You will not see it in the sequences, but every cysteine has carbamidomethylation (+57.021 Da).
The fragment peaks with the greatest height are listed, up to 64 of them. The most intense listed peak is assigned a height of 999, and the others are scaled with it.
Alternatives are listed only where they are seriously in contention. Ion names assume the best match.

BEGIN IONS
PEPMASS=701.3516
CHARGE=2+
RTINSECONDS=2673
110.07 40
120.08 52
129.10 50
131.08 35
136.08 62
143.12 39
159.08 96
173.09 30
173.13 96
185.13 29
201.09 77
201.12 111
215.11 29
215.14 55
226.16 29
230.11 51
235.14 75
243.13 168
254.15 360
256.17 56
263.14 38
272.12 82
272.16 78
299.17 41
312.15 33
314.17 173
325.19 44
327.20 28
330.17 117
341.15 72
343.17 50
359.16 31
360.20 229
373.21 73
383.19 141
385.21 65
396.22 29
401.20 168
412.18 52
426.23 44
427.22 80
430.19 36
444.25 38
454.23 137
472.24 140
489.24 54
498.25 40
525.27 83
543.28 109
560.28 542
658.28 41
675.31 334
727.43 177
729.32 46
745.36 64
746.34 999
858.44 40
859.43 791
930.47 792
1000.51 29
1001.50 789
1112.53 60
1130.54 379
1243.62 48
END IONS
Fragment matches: 360.20 (y3 +QRG) | 489.24 (y4 +E) | 560.28 (y5 +A) | 675.31 (y6 +D) | 746.34 (y7 +A) | 859.43 (y8 +I) | 930.47 (y9 +A) | 1001.50 (y10 +A) | 1130.54 (y11 +E) | 1243.62 (y12 +L) | 159.08 (b2 +AS) | 272.16 (b3 +L) | 401.20 (b4 +E) | 472.24 (b5 +A) | 543.28 (b6 +A) | 215.11 (y2-NH3) | 343.17 (y3-NH3) | 658.28 (y6-NH3) | 729.32 (y7-NH3) | 1112.53 (y11-H2O) | 254.15 (b3-H2O) | 383.19 (b4-H2O) | 454.23 (b5-H2O) | 525.27 (b6-H2O) | 131.08 (a2) | 373.21 (a4) | 444.25 (a5) | 173.09 (internal EA-CO) | 173.13 (internal SL-CO) | 185.13 (internal AI) | 201.09 (internal EA) | 201.12 (internal SL) | 215.14 (internal LE-CO) | 243.13 (internal LE) | 256.17 (internal AAI) | 272.12 (internal EAA) | 312.15 (internal SLE-H2O) | 314.17 (internal LEA) | 327.20 (internal AAIA) | 330.17 (internal SLE) | 385.21 (internal LEAA)
Proposed peptides: {"ASLEAAIADAEQRG": "near certain, 99%"}
Calculated monoisotopic mass: 1400.6896 Da
Mass error: -0.7 ppm
Intensity explained: 86%
Bonds covered: 10 of 13
Protein: Keratin, type II cytoskeletal 8 (KRT8, P05787)
Location: 329-342
Measured neutral mass: 1400.689 Da
Order taken from the database: A1-S2, Q12-G14

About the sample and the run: Sample source (organism): Homo sapiens. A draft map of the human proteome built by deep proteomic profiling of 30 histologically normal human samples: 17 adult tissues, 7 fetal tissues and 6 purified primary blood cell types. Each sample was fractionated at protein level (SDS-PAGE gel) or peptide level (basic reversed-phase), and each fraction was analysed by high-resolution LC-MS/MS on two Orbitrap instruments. Experimental condition: clinical group: histologically normal; time: adult; material: liver; extract: SDS-PAGE gel protein fractionation; method: gel fractionation, LTQ Orbitrap Velos; fraction: 18. Fragment ions were generated by HCD.